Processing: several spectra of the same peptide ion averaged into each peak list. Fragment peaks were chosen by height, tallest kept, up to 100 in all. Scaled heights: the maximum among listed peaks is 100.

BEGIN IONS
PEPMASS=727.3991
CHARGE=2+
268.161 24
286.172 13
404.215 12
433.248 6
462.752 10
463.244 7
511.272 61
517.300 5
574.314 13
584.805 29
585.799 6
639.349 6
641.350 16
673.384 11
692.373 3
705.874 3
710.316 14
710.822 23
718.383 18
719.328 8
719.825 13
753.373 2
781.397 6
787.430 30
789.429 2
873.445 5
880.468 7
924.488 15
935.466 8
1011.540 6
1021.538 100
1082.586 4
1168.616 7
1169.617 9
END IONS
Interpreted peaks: 404.215 y4 | 517.300 y5 +L | 574.314 y6 +G | 673.384 y7 +V | 787.430 y8 +N | 924.488 y9 +H | 462.752 y9++ | 1021.538 y10 +P | 511.272 y10++ | 1168.616 y11 +F | 584.805 y11++ | 641.350 y12++ +I | 286.172 b3 +ATI | 433.248 b4 +F | 781.397 b7 +PHN | 880.468 b8 +V | 268.161 b3-H2O | 718.383 prec-H2O++ | 1169.617 y11 isotope
Putative IDs:
- ATIFPHNVGLGATR | very strong, 99%
Modifications: none
Formula: C65H104N20O18
Matched intensity: 78%
Backbone bonds with an ion: 9 of 13
Order not fixed by the main ion series: A1-T2, G11-R14

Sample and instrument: Material from Zea mays was analysed. Fragment ions were generated by CID.